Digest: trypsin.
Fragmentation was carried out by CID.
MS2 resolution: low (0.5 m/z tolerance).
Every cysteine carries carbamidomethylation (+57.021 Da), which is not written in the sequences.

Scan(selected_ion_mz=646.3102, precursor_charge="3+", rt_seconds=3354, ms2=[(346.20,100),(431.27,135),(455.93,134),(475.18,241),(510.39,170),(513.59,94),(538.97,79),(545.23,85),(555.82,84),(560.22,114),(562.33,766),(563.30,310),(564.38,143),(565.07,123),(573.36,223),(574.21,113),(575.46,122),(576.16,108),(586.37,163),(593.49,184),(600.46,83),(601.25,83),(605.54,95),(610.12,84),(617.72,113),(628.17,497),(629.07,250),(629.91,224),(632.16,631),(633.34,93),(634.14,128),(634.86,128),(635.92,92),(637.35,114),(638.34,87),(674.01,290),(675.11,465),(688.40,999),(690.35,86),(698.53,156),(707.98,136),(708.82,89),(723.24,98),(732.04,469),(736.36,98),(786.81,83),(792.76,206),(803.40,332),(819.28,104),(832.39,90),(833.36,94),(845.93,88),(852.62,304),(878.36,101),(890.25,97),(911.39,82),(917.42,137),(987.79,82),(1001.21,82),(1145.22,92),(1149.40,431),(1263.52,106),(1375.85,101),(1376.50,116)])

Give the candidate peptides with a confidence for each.
TQETLTEGCELISEAQK
Est. probability: 99%

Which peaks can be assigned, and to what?
346.20 -> y3 | 475.18 -> y4 | 562.33 -> y5 | 675.11 -> y6 | 917.42 -> y8 | 538.97 -> y9 2+ | 1263.52 -> y11 | 573.36 -> b5 | 803.40 -> b7 | 1149.40 -> b10 | 575.46 -> b10 2+ | 688.40 -> b12 2+ | 732.04 -> b13 2+ | 545.23 -> y5-NH3 or a5 | 632.16 -> y11 2+ or b11 2+ | 563.30 -> y5 M+1 | 574.21 -> b5 M+1

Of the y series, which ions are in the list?
y3, y4, y5, y6, y8, y9 and y11.

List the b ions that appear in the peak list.
b5, b7, b10, b12 and b13.